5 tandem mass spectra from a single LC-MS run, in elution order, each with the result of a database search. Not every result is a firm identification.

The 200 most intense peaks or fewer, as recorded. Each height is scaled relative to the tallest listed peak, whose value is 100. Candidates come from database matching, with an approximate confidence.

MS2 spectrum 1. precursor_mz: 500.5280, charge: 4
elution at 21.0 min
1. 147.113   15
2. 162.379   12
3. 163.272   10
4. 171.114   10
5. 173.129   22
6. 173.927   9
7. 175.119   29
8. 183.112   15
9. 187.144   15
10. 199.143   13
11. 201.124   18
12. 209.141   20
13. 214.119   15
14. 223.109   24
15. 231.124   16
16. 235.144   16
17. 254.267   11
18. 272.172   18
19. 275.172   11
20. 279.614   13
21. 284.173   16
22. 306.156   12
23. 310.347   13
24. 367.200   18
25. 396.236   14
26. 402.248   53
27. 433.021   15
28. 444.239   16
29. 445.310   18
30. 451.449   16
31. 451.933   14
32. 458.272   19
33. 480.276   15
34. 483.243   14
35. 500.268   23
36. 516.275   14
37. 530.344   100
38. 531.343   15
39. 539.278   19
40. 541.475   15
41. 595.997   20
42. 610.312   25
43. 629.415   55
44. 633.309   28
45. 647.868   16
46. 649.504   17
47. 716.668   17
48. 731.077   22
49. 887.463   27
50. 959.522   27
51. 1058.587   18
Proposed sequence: GGVASGFKHVVSNEVKVQR via the M+1 peak
ID confidence: 0.90
Explained intensity: 34%
Residues whose order the peaks leave open: G1-V3, A4-K8, H9-V10, S12-E14, V17-Q18
Fragment assignments: y4 530.344, y5 629.415, y3 402.248, y1 175.119, y8 959.522, y9 1058.587, y11^2 647.868, y8^2 480.276, y4 M+1 531.343, b3 214.119

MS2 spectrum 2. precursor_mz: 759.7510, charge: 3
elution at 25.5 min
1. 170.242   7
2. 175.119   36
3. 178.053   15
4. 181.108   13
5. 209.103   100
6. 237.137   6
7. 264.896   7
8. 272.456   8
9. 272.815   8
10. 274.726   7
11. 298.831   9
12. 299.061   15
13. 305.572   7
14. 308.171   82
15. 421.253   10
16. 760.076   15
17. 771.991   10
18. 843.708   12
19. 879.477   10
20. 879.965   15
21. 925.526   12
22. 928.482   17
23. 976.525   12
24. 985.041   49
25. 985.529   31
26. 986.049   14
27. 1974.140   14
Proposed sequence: AHVIVMAATNRPNSIDAALRR via the M+1 peak
ID confidence: 0.60
Fragment assignments: b2 209.103, b3 308.171, y18^2 985.041, y1 175.119, a2 181.108, y18-NH3^2 976.525, b4 421.253

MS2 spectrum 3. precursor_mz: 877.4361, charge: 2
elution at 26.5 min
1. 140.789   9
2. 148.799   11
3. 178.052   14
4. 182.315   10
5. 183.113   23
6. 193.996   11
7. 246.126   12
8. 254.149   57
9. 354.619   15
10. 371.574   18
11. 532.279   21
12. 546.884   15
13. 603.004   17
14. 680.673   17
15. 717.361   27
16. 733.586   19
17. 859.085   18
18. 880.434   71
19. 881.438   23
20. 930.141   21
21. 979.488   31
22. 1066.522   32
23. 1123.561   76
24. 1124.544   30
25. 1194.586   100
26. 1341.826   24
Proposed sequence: VTAMRAGSVYGGAGGSGVR via the M+1 peak
ID confidence: 0.90
Explained intensity: 64%
Residues whose order the peaks leave open: V1-R5, G11-A13, G14-R19
Fragment assignments: y14 1194.586, y13 1123.561, y10 880.434, b3-H2O 254.149, y12 1066.522, y11 979.488, y9 717.361, b2-H2O 183.113, y10 M+1 881.438, y6 532.279

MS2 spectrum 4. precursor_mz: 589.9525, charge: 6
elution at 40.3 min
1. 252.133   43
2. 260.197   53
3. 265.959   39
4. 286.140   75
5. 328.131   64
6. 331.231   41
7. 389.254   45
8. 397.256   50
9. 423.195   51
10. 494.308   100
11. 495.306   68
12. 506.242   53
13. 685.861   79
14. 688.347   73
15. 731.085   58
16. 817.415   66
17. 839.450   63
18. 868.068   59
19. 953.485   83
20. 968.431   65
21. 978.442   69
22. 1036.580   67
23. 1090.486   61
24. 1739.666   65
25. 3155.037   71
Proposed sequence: VNMVGIDIFTNKKYEDMC[Carbamidomethyl]PSTHNMDVPHIK via the M+1 peak
ID confidence: 0.60
Fragment assignments: y4 494.308, y8 953.485, internal-GID 286.140, y12^2 688.347, y4 M+1 495.306, b3-NH3 328.131, y7 839.450, y2 260.197, y3 397.256

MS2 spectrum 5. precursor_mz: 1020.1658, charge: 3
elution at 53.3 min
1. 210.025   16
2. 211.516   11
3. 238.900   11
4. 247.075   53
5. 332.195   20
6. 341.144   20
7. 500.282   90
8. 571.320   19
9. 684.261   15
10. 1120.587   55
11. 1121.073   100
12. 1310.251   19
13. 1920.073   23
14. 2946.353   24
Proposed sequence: MDATANDVPSQYEVRGFPTIFFAPAGQK via the M+1 peak
ID confidence: 0.60
Fragment assignments: y5 500.282, y20^2 1120.587, b2 247.075, y3 332.195, y6 571.320

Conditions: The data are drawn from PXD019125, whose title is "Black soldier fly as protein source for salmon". Sample: Salmo salar. Experimental condition: material: skin mucus; time: 7 weeks of feeding. Protein cleavage by trypsin. Mass spectrometer: Q Exactive. Fragmentation method: HCD.